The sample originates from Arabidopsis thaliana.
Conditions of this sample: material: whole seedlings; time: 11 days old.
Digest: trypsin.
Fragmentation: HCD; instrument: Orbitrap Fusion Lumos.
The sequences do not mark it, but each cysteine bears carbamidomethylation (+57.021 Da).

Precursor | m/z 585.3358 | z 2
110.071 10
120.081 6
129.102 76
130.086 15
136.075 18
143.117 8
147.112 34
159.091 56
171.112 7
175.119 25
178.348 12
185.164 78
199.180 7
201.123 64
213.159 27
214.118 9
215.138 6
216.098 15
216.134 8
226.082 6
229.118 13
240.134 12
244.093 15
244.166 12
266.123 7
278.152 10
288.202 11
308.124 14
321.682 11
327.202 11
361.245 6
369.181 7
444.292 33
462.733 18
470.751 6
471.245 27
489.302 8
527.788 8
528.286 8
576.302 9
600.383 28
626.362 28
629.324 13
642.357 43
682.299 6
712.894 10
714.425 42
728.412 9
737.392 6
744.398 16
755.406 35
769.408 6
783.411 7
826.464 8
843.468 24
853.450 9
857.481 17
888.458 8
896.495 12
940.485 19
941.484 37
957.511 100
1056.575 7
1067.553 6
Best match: LVNENGVGVIR
Match probability: 0.99
Modified residues: none | Elemental formula: C50H88N16O16 | Theoretical neutral mass: 1168.6564 Da | Share of listed intensity explained: 34% | Backbone bonds with an ion: 8 of 10 | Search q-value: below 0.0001 | Measured neutral mass: 1168.657 Da | Residues whose order the peaks leave open: G6-V7, G8-V9
Peak assignments: 175.119 (y1+ +R), 288.202 (y2+ +I), 444.292 (y4+ +GV), 600.383 (y6+ +GV), 714.425 (y7+ +N), 843.468 (y8+ +E), 957.511 (y9+ +N), 1056.575 (y10+ +V), 213.159 (b2+ +LV), 327.202 (b3+ +N), 940.485 (y9-NH3+), 185.164 (a2+), 214.118 (internal GVG)